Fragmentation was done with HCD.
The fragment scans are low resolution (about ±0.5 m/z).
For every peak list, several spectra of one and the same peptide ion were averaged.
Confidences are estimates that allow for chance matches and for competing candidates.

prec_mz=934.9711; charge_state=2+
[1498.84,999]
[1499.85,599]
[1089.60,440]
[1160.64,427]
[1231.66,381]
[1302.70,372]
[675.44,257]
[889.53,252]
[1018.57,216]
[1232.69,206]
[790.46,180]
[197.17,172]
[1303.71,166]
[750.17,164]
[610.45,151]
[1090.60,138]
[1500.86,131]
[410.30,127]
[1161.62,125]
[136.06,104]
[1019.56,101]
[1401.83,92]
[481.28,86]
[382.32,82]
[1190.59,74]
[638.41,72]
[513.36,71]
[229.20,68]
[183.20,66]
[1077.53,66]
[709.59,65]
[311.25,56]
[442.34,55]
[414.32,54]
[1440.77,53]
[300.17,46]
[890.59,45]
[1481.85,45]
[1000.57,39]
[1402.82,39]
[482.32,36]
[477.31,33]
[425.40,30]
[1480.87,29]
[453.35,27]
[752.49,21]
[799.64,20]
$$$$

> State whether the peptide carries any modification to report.
No modifications to list.

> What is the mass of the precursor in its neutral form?
Take the m/z, subtract 1.00728, multiply what remains by 2, and you get 1867.928 Da.

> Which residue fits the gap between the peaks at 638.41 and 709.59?
The interval measures 71.18 and matches alanine (A), residue mass 71.04.

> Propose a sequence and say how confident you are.
AAEVPVAAAAEVDQADVSR
Chance of being right: 0.99

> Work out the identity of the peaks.
y6: 675.44
y7: 790.46
y8: 889.53
y9: 1018.57
y10: 1089.60
y11: 1160.64
y12: 1231.66
y13: 1302.70
y14: 1401.83
y15: 1498.84
y15(2+): 750.17
y16(2+): 799.64
b7: 638.41
b8: 709.59
y9-18: 1000.57
y15-17: 1481.85
a7: 610.45
a9: 752.49
y8 M+1: 890.59
y9 M+1: 1019.56
y10 M+1: 1090.60
y11 M+1: 1161.62
y12 M+1: 1232.69
y13 M+1: 1303.71
y14 M+1: 1402.82
y15 M+1: 1499.85

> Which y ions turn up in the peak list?
y6, y7, y8, y9, y10, y11, y12, y13, y14, y15 and y16.

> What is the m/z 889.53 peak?
Peak m/z 889.53 -> y8: the last 8 residues (VDQADVSR), charge 1+.